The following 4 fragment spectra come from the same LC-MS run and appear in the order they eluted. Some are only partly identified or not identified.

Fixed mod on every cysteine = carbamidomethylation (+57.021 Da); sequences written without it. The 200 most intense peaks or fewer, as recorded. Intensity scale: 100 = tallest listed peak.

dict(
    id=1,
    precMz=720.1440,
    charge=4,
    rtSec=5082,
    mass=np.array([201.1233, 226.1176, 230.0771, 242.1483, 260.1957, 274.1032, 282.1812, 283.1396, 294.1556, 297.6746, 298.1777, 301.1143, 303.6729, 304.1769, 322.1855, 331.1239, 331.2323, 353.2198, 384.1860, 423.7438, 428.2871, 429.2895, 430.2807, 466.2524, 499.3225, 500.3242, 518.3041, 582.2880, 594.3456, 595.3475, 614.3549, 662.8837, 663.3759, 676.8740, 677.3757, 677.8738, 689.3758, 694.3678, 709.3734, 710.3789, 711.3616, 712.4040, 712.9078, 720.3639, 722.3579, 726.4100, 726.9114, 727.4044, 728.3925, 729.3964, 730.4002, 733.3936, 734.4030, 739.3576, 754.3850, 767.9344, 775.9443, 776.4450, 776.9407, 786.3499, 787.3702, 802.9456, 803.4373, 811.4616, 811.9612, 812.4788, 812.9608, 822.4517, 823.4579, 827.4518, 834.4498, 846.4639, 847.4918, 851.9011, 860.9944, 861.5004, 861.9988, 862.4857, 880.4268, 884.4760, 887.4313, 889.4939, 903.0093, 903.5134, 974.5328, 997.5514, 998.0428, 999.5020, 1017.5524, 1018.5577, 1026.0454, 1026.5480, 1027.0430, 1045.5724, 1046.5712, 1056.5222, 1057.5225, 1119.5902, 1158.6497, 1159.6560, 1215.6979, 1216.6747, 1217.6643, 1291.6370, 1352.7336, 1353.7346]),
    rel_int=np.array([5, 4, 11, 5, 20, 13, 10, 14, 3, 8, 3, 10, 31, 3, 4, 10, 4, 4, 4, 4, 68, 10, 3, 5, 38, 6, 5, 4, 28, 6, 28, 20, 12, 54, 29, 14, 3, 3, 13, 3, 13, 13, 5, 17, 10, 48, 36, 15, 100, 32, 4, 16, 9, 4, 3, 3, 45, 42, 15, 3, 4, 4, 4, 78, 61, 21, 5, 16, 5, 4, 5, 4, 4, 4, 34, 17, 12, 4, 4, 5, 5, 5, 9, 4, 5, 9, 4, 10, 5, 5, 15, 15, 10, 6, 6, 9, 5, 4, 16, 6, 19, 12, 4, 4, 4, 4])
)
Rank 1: YRVVTNLQALGHVVAVTGDGVNDAPALK
Probability: 0.99
Lower-ranked matches: nothing close
PTMs: none
Error: -1.4 ppm
Intensity explained: 75%
Bonds covered: 22 of 27
Annotated peaks: 201.1233 (int. VT); 230.0771 (int. ND); 242.1483 (int. LQ); 260.1957 (y2); 274.1032 (int. TGD); 282.1812 (int. PAL); 294.1556 (int. GHV); 301.1143 (int. NDA); 331.1239 (int. TGDG); 331.2323 (y3); 353.2198 (int. APAL); 423.7438 (b7++); 428.2871 (y4); 429.2895 (y4 isotope); 499.3225 (y5); 500.3242 (y5 isotope); 518.3041 (b4); 614.3549 (y6); 676.8740 (b12++); 677.3757 (b12++ isotope); 677.8738 (b12++ 2nd isotope); 711.3616 (y7-NH3); 726.4100 (b13++); 726.9114 (b13++ isotope); 728.3925 (y7); 729.3964 (y7 isotope); 730.4002 (y7 2nd isotope); 733.3936 (b6); 734.4030 (b6 isotope); 775.9443 (b14++); 776.4450 (b14++ isotope); 776.9407 (b14++ 2nd isotope); 802.9456 (b15-NH3++); 811.4616 (b15++); 811.9612 (b15++ isotope); 827.4518 (y8); 846.4639 (b7); 860.9944 (b16++); 861.5004 (b16++ isotope); 861.9988 (b16++ 2nd isotope); 884.4760 (y9); 903.0093 (b17-NH3++); 903.5134 (b17-NH3++ isotope); 974.5328 (b8); 997.5514 (b19++); 999.5020 (y10); 1017.5524 (b20-NH3++); 1026.0454 (b20++); 1026.5480 (b20++ isotope); 1027.0430 (b20++ 2nd isotope); 1045.5724 (b9); 1046.5712 (b9 isotope); 1056.5222 (y11); 1057.5225 (y11 isotope); 1158.6497 (b10); 1159.6560 (b10 isotope); 1215.6979 (b11); 1352.7336 (b12); 1353.7346 (b12 isotope)

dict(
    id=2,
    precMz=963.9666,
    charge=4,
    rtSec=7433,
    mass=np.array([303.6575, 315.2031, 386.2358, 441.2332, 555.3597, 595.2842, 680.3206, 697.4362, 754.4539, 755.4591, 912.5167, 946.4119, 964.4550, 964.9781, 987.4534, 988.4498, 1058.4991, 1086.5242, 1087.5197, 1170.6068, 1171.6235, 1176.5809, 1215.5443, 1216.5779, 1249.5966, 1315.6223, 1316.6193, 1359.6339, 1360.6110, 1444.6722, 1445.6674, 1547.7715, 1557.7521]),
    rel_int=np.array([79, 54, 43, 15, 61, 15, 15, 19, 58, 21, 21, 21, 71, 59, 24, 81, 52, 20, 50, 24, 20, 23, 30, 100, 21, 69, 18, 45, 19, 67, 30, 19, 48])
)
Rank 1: KAAEESEEALTEALTGADMVFITAGM(ox)GGGSGTGAAPVIAR
Probability: 0.30
Lower-ranked matches: KAAEESEEALTEALTGADM(ox)VFITAGMGGGSGTGAAPVIAR (prob. 0.30)
Too few site-determining ions to place the modification firmly.
Annotated peaks for the first candidate: 555.3597 (y5); 680.3206 (b13++); 697.4362 (y7); 754.4539 (y8); 755.4591 (y8 isotope); 912.5167 (y10); 1058.4991 (b10); 1170.6068 (y14); 1359.6339 (b13)

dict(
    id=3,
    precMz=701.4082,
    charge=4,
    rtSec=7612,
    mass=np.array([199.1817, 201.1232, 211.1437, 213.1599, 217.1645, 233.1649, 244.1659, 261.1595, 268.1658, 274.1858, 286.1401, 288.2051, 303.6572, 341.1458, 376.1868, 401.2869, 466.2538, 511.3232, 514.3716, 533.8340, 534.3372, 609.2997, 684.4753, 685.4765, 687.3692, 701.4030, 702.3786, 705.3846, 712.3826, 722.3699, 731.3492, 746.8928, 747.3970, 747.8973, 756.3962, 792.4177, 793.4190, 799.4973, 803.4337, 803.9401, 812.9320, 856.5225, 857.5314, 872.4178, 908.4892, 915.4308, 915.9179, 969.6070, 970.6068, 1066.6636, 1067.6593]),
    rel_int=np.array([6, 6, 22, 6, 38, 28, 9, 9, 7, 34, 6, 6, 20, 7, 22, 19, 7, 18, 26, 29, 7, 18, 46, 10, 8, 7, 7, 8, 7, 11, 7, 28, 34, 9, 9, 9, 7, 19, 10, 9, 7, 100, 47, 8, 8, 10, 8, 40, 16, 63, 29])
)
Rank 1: LFDATLKHPDLTASLLPLGDGLLLIR
Probability: 0.90
Lower-ranked matches: nothing close
PTMs: none
Error: -0.6 ppm
Intensity explained: 71%
Bonds covered: 11 of 25
Annotated peaks: 201.1232 (int. SL); 211.1437 (int. LP); 233.1649 (a2); 261.1595 (b2); 268.1658 (int. PLG); 286.1401 (int. LGD); 288.2051 (y2); 376.1868 (b3); 401.2869 (y3); 514.3716 (y4); 533.8340 (y10++); 534.3372 (y10++ isotope); 684.4753 (y6); 685.4765 (y6 isotope); 701.4030 (parent++++); 712.3826 (b13++); 746.8928 (b14-H2O++); 747.3970 (b14-H2O++ isotope); 747.8973 (b14-H2O++ 2nd isotope); 799.4973 (y7); 803.4337 (b15-H2O++); 803.9401 (b15-H2O++ isotope); 856.5225 (y8); 857.5314 (y8 isotope); 969.6070 (y9); 970.6068 (y9 isotope); 1066.6636 (y10); 1067.6593 (y10 isotope)

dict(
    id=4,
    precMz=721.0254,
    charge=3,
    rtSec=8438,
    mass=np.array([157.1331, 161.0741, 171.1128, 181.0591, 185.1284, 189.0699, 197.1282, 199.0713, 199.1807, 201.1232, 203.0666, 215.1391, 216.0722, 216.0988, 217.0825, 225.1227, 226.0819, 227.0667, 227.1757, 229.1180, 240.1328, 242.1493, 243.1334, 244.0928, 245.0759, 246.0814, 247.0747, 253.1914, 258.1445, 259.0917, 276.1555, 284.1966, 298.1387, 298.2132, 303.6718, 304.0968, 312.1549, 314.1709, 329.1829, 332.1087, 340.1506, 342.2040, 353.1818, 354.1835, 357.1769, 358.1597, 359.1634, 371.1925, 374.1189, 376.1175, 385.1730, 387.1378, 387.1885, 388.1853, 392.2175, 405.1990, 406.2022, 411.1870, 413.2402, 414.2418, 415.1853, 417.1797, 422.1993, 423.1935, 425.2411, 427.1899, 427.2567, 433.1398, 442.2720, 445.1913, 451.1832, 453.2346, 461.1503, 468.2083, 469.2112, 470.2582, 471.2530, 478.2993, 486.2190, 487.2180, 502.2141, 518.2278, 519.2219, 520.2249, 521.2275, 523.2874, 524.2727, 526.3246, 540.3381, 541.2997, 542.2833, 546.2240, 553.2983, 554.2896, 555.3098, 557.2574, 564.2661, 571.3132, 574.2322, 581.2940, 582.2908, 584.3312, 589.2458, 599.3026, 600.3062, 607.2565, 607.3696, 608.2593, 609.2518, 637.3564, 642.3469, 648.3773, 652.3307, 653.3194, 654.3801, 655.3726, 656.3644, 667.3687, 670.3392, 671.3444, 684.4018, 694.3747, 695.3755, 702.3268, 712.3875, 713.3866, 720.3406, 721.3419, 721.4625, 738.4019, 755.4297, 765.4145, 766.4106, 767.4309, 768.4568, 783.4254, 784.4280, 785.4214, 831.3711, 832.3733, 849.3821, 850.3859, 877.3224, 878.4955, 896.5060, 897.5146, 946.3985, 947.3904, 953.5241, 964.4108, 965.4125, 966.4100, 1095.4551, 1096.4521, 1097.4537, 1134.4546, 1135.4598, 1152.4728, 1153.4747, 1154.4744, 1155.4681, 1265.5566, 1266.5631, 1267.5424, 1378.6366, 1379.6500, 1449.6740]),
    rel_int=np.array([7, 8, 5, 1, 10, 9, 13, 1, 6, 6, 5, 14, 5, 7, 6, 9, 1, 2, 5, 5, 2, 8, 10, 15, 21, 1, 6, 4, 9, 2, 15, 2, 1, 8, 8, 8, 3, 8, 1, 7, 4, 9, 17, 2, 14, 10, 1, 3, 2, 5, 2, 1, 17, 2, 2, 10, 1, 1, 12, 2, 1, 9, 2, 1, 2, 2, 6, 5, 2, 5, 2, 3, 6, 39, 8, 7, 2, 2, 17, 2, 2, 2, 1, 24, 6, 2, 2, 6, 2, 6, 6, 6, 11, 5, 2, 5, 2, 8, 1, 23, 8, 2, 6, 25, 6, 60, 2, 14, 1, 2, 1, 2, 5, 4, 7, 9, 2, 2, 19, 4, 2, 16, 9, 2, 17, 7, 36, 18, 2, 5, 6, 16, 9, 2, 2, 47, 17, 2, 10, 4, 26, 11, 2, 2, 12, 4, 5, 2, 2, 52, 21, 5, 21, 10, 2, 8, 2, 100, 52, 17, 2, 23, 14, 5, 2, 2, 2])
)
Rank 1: ELQDIIAILGMDELSDEEK
Probability: 0.99
Lower-ranked matches: nothing close
PTMs: none
Error: +1.7 ppm
Intensity explained: 79%
Bonds covered: 15 of 18
Annotated peaks: 157.1331 (int. IA-CO); 161.0741 (int. GM-CO); 171.1128 (int. LG); 185.1284 (int. IA); 189.0699 (int. GM); 199.1807 (int. II-CO); 201.1232 (int. LS); 203.0666 (int. SD); 215.1391 (a2); 216.0988 (int. QD-CO); 217.0825 (int. DE-CO); 225.1227 (b2-H2O); 227.0667 (int. DE-H2O); 227.1757 (int. II); 229.1180 (int. DI); 242.1493 (int. LQ); 243.1334 (b2); 244.0928 (int. QD); 245.0759 (int. DE); 246.0814 (int. DE isotope); 247.0747 (int. MD); 258.1445 (y2-H2O); 259.0917 (int. EE); 276.1555 (y2); 284.1966 (int. ILG); 298.2132 (int. IIA); 304.0968 (int. GMD); 332.1087 (int. SDE); 340.1506 (int. DEL-H2O); 342.2040 (int. DII); 353.1818 (b3-H2O); 354.1835 (b3-H2O isotope); 357.1769 (int. LQD); 358.1597 (int. DEL); 359.1634 (int. DEL isotope); 371.1925 (b3); 374.1189 (int. DEE); 376.1175 (int. MDE); 387.1885 (y3-H2O); 405.1990 (y3); 406.2022 (y3 isotope); 413.2402 (int. DIIA); 414.2418 (int. DIIA isotope); 417.1797 (int. LGMD); 433.1398 (int. GMDE); 445.1913 (int. DELS); 461.1503 (int. SDEE); 468.2083 (b4-H2O); 469.2112 (b4-H2O isotope); 470.2582 (int. LQDI); 486.2190 (b4); 487.2180 (b4 isotope); 502.2141 (y4-H2O); 520.2249 (y4); 521.2275 (y4 isotope); 581.2940 (b5-H2O); 589.2458 (y5-H2O); 599.3026 (b5); 600.3062 (b5 isotope); 607.2565 (y5); 608.2593 (y5 isotope); 694.3747 (b6-H2O); 695.3755 (b6-H2O isotope); 702.3268 (y6-H2O); 712.3875 (b6); 713.3866 (b6 isotope); 755.4297 (a7); 765.4145 (b7-H2O); 783.4254 (b7); 784.4280 (b7 isotope); 831.3711 (y7-H2O); 832.3733 (y7-H2O isotope); 849.3821 (y7); 850.3859 (y7 isotope); 878.4955 (b8-H2O); 896.5060 (b8); 897.5146 (b8 isotope); 946.3985 (y8-H2O); 947.3904 (y8-NH3); 964.4108 (y8); 965.4125 (y8 isotope); 966.4100 (y8 2nd isotope); 1095.4551 (y9); 1096.4521 (y9 isotope); 1097.4537 (y9 2nd isotope); 1134.4546 (y10-H2O); 1135.4598 (y10-H2O isotope); 1152.4728 (y10); 1153.4747 (y10 isotope); 1154.4744 (y10 2nd isotope); 1155.4681 (y10 3rd isotope); 1265.5566 (y11); 1266.5631 (y11 isotope); 1378.6366 (y12); 1379.6500 (y12 isotope); 1449.6740 (y13)

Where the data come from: The sample derives from Streptococcus mutans serotype C. Recorded for this sample: material: cytoplasmic membrane; medium: Terleckyj defined medium; genotype: wild type. Digestion: trypsin. Measured on Q Exactive HF.